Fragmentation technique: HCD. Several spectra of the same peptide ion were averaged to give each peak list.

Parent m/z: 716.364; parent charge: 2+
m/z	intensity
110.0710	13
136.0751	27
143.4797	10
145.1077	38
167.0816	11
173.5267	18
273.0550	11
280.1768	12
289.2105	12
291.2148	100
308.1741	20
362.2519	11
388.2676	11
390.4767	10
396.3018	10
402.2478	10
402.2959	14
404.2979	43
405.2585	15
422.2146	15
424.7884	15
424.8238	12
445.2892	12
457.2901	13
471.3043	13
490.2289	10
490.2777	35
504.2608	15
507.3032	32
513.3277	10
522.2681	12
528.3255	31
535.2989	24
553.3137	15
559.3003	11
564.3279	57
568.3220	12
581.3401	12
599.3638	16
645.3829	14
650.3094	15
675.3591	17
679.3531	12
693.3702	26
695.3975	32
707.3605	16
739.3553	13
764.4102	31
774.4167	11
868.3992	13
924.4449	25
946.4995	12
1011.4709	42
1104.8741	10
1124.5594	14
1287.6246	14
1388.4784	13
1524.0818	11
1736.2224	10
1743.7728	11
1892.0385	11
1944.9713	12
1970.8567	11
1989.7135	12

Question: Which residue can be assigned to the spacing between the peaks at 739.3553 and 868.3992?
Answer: Between the peaks lies a gap of 129.0439, matching glutamate (E), for which the residue mass is 129.0426.

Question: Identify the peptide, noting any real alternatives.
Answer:
1. (itraq4)-YISC(cam)AEC(cam)LK(itraq4) (high)

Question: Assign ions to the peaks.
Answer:
  136.0751 imm. Y
  145.1077 tag ion
  280.1768 a1
  291.2148 y1
  308.1741 b1
  404.2979 y2
  490.2777 b3-H2O
  564.3279 y3
  650.3094 b4-H2O
  675.3591 y4-H2O
  693.3702 y4
  707.3605 parent-H2O(2+)
  739.3553 b5
  764.4102 y5
  868.3992 b6
  924.4449 y6
  1011.4709 y7
  1124.5594 y8

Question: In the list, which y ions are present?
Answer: y1, y2, y3, y4, y5, y6, y7 and y8.

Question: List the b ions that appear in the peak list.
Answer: b1, b5 and b6.

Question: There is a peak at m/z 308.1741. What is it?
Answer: The peak at m/z 308.1741 is assigned to b1, which represents the first residue (Y), charge 1+.